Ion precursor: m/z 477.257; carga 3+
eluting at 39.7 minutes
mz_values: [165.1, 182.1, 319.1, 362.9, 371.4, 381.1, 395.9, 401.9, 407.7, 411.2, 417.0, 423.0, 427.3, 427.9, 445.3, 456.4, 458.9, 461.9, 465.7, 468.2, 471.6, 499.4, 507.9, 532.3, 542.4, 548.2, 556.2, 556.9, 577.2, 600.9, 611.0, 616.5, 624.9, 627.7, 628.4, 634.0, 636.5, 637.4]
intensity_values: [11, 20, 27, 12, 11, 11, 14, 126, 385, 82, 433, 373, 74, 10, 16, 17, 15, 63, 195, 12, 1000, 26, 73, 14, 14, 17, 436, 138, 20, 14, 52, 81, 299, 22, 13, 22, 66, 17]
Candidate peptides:
#1 (tmt)-HK(tmt)ESGNHY (confidence 99%)
Chemical formula: C57[13C]8H98N16[15N]2O18
Backbone bonds with an ion: 4 of 7
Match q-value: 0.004
Protein: cAMP-dependent protein kinase catalytic subunit alpha (Prkaca, P27791)
Residues: 63-70
Organism: Rattus norvegicus
Observed mass: 1428.749 Da
Specificity: one end was not made by the enzyme
Peak assignments: y1 at 182.1; y2 at 319.1; b3++ at 427.3; b5++ at 499.4; b6++ at 556.2; b7++ at 624.9; b7+++ at 417.0; b4-H2O++ at 461.9; precursor-H2O+++ at 471.6

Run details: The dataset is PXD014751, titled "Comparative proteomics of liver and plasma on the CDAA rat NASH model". The sample comes from Rattus norvegicus. Proteins were proteolysed with trypsin. Note that the data were acquired on Orbitrap Fusion Lumos with CID fragmentation. Fragments were measured at unit resolution, so match them within 0.5 m/z.